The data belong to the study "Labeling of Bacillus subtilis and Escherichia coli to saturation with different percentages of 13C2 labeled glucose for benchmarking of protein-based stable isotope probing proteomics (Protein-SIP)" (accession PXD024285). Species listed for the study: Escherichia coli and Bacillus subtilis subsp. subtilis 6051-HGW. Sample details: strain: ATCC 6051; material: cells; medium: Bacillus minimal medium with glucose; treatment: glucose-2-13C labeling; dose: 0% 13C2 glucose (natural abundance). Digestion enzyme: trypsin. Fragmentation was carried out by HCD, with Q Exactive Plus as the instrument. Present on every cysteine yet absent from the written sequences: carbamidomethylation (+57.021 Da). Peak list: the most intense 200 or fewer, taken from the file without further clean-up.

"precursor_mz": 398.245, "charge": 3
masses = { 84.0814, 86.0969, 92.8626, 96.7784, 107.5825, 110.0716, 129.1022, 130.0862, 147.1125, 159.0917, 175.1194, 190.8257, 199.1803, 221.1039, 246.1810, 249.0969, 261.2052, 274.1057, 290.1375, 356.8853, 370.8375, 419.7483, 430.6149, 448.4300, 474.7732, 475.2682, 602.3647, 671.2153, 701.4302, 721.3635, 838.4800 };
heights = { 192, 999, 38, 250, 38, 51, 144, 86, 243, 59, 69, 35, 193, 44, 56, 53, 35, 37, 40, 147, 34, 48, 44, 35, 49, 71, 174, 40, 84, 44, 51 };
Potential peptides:
1) LLQHVWGIVK 0.99
Monoisotopic mass: 1191.7128 Da | Explained intensity: 70% | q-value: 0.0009 | Source protein: 2-C-methyl-D-erythritol 2,4-cyclodiphosphate synthase (ispF, Q06756) | Location: 77-86 | Precursor neutral mass: 1191.713 Da | Order not fixed by the main ion series: L1-Q3, W6-I8
Assignments:
mz,ion
84.0814,K-17 immonium
86.0969,L/I immonium
110.0716,H immonium
129.1022,y1-18
130.0862,y1-17
147.1125,y1
159.0917,W immonium
199.1803,a2
246.1810,y2
419.7483,y7^2
475.2682,b4-17
602.3647,y5
701.4302,y6
838.4800,y7